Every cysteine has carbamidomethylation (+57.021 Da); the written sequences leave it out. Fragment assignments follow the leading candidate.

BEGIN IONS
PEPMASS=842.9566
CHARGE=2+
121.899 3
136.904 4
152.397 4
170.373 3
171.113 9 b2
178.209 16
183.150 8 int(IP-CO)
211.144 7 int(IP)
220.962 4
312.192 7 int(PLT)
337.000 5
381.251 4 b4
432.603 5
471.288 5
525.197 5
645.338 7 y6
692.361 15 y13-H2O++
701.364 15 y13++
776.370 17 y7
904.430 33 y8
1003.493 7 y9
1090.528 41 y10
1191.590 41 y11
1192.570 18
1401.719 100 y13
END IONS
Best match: VAIPLTSVQMGNLGER
P(correct): 99%
Competing matches: none
Modifications: none
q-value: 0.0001
Source protein: Vacuolar protein sorting-associated protein 16 homolog (LOC113505783, A0A7E5WW71)
Precursor neutral mass: 1683.899 Da
Order not fixed by the main ion series: V1-A2, G11-R16

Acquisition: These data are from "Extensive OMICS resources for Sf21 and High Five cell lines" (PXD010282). Species listed for the study: Spodoptera frugiperda and Trichoplusia ni. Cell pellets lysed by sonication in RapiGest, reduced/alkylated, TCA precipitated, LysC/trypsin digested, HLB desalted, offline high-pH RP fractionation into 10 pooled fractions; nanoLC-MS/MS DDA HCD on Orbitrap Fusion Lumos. Sample conditions: strain: High Five; material: cells; extract: tryptic peptides, high pH reversed-phase prefractionated; method: MaxQuant Andromeda peak list, HCD FTMS. Protease: trypsin. Multiply charged fragments may be listed at their singly charged m/z, since the data were charge-deconvoluted.